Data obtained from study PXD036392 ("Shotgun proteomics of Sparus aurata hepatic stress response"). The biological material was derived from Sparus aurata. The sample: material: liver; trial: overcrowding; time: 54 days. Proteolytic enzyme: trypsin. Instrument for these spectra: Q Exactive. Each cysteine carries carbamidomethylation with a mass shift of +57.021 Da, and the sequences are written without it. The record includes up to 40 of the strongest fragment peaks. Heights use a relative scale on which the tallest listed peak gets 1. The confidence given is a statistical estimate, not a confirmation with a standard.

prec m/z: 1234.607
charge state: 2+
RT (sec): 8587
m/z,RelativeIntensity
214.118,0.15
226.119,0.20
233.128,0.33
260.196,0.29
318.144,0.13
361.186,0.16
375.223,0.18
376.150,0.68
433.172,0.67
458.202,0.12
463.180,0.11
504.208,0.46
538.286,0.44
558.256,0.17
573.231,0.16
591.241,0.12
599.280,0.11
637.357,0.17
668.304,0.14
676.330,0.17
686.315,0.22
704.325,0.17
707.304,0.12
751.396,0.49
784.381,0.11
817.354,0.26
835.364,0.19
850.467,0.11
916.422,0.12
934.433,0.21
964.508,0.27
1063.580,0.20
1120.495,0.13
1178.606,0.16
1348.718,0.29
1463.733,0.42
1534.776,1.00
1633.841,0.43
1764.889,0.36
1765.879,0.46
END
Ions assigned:
m/z 260.196: y_2 +LK
m/z 375.223: y_3 +D
m/z 538.286: y_4 +Y
m/z 637.357: y_5 +V
m/z 751.396: y_6 +N
m/z 850.467: y_7 +V
m/z 964.508: y_8 +N
m/z 1063.580: y_9 +V
m/z 1178.606: y_10 +D
m/z 1348.718: y_12 +IG
m/z 1463.733: y_13 +D
m/z 1534.776: y_14 +A
m/z 1633.841: y_15 +V
m/z 1764.889: y_16 +M
m/z 226.119: b_3 +AGP
m/z 504.208: b_5 +YD
m/z 591.241: b_6 +S
m/z 704.325: b_7 +I
m/z 835.364: b_8 +M
m/z 934.433: b_9 +V
m/z 1120.495: b_11 +AD
m/z 573.231: b_6-H2O
m/z 686.315: b_7-H2O
m/z 817.354: b_8-H2O
m/z 916.422: b_9-H2O
m/z 676.330: a_7
m/z 214.118: int. VN
m/z 318.144: int. GPY
m/z 376.150: int. PYD
m/z 433.172: int. GPYD
m/z 463.180: int. PYDS
m/z 707.304: int. PYDSIM
m/z 1765.879: y_16 M+1
Likeliest peptide: AGPYDSIMVADIGDVNVNVYDLK, very strong, 99%
Theoretical neutral mass: 2467.1941 Da; Share of listed intensity explained: 89%; Bonds covered: 17 of 22; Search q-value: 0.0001; From protein: Agmatinase (putative) (AGMAT, A0A671TGI2); Location: 119-141; Protein's organism: Sparus aurata; Order taken from the database: A1-P3, Y4-D5, I12-G13, L22-K23